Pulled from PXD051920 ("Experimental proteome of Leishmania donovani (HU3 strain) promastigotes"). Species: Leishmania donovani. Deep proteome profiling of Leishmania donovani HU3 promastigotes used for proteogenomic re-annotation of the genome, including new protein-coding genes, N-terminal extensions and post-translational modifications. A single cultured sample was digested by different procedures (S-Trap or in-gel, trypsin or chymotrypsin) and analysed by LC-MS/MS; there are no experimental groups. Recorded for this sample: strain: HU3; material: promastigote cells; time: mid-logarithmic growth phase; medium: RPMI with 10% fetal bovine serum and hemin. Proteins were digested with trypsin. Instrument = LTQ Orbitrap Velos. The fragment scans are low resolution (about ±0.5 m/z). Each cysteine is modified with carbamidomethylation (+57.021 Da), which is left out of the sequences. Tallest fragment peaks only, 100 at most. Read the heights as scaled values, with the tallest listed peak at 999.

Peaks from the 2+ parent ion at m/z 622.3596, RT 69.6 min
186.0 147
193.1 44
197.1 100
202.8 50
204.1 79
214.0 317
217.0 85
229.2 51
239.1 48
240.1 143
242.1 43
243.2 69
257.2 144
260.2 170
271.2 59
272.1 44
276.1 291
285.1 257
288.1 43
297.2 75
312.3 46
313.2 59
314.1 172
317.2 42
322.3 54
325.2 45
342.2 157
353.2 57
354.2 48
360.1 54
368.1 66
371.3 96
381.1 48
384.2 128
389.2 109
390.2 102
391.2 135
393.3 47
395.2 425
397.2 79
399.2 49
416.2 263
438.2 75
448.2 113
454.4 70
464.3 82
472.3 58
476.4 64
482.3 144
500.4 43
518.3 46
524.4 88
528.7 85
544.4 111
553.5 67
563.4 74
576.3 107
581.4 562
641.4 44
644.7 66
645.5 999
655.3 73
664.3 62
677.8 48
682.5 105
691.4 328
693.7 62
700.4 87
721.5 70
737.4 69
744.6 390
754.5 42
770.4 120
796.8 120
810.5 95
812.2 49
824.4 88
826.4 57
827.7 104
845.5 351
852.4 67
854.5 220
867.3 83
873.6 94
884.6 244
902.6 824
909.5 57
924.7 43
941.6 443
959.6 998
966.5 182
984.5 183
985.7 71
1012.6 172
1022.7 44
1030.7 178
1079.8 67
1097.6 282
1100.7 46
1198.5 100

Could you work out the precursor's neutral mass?
1242.705 Da, calculated as (m/z − 1.00728) × 2.

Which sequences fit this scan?
GGVAGGTVTQGVIK (very high, 99%)

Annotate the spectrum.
{"645.5": "y6", "959.6": "y10", "902.6": "y9", "581.4": "b8-H2O", "744.6": "y7", "845.5": "y8", "214.0": "b3", "1097.6": "b13", "416.2": "y4", "285.1": "b4", "984.5": "b12", "966.5": "b12-H2O", "1030.7": "y11", "314.1": "a5", "1012.6": "y11-H2O", "260.2": "y2", "342.2": "b5", "482.3": "b7-H2O", "257.2": "a4", "544.4": "y5", "682.5": "b9-H2O", "371.3": "a6", "810.5": "b10-H2O", "700.4": "b9", "985.7": "b12 M+1", "243.2": "y2-NH3", "399.2": "b6"}

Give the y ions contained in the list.
y2, y4, y5, y6, y7, y8, y9, y10 and y11.

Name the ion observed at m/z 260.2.
Assignment for m/z 260.2: y2, i.e. the last 2 residues (IK), charge 1+.

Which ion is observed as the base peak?
That's y6 at m/z 645.5, in other words the last 6 residues (TQGVIK), charge 1+.